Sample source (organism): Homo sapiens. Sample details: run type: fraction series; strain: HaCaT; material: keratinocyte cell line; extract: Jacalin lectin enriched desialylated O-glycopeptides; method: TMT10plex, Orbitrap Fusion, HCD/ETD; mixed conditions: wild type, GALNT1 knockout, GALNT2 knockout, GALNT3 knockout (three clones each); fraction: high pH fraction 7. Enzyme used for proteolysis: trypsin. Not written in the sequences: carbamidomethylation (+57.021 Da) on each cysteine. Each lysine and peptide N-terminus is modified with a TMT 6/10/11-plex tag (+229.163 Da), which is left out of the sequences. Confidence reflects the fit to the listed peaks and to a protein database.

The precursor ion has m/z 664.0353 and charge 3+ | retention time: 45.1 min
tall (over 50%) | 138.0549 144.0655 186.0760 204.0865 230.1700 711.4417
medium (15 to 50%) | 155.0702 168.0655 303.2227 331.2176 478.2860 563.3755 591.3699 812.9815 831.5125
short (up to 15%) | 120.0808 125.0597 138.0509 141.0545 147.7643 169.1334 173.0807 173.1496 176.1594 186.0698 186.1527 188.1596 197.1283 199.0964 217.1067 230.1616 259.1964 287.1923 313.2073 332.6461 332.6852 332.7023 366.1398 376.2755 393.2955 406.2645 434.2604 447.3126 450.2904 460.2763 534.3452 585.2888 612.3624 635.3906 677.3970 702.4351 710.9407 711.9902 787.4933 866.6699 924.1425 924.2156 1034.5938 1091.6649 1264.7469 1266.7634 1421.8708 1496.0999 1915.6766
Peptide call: TFIPVTSAK + O-linked sugar of composition HexNAc2Hex1 (+568.212 Da) (site open) - good, 90%
Observed mass: 1989.084 Da
Annotated peaks:
imm(F)	120.0808
HexNAc fragment oxonium	138.0549
HexNAc fragment oxonium	144.0655
HexNAc-2H2O oxonium	168.0655
internal PV-CO	169.1334
HexNAc-H2O oxonium	186.0760
internal PV	197.1283
HexNAc oxonium	204.0865
tag ion	230.1700
a1+	303.2227
b1+	331.2176
HexHexNAc oxonium	366.1398
y1+	376.2755
y2+	447.3126
a2+	450.2904
b2-H2O+	460.2763
b2+	478.2860
y3+	534.3452
a3+	563.3755
b3+	591.3699
y4+	635.3906
Y0++	711.4417
b5+	787.4933
Y1++	812.9815
y6+	831.5125
y8+	1091.6649
Y0+	1421.8708